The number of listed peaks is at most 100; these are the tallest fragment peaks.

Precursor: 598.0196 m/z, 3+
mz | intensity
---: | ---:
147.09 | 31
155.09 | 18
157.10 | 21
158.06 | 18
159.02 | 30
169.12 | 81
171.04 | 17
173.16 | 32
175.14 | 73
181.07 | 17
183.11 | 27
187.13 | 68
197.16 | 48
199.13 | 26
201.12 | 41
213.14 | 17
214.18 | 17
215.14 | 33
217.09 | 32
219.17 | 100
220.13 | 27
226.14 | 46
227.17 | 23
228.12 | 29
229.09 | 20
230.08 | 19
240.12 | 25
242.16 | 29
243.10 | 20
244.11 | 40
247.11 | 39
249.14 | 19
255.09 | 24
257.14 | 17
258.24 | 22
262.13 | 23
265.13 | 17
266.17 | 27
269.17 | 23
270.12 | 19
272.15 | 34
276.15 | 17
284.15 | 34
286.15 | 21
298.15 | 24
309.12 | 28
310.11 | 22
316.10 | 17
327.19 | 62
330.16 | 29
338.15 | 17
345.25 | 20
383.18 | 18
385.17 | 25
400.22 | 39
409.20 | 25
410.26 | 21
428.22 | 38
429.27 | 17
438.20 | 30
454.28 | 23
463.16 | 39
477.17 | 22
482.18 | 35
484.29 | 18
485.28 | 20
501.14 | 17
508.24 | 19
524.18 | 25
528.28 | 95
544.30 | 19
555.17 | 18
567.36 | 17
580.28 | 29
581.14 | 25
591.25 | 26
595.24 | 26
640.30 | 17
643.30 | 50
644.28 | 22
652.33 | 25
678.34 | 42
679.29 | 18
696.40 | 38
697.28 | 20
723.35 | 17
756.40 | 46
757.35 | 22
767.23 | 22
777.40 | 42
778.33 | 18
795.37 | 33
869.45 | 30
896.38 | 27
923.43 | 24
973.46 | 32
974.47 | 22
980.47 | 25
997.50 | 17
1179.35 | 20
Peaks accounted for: y_1 +R at 175.14 | y_2 +P at 272.15 | y_3 +Q at 400.22 | y_4 +K at 528.28 | y_5 +D at 643.30 | y_6 +L at 756.40 | y_7 +L at 869.45 | y_8 +Q at 997.50 | b_2 +ER at 286.15 | b_3 +P at 383.18 | b_4 +V at 482.18 | b_5 +L at 595.24 | b_5²⁺ at 298.15 | b_6 +T at 696.40 | b_7 +V at 795.37 | b_8 +Q at 923.43 | y_1-H2O at 157.10 | y_2-NH3 at 255.09 | b_6-H2O at 678.34 | y_5 13C at 644.28 | b_6-H2O 13C at 679.29 | b_6 13C at 697.28 | y_6 13C at 757.35
Likeliest peptide: ERPVLTVQLLDKQPR [0.99]
Mods: none
Molecular formula: C79H138N24O23
Calculated monoisotopic mass: 1791.0367 Da
Matched intensity: 27%
Bonds covered: 13 of 14
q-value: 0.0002
Protein match: HTH-type transcriptional regulator YhaJ (yhaJ, P67661)
Residues: 208-222
Order not shown by the fragments: E1-R2

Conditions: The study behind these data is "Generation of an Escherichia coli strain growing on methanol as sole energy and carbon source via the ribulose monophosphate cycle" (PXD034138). Material from Escherichia coli was analysed. Experimental condition: material: cells. Digested with trypsin. The spectra were recorded on Orbitrap Fusion Lumos. Fragments were measured at unit resolution, so match them within 0.5 m/z.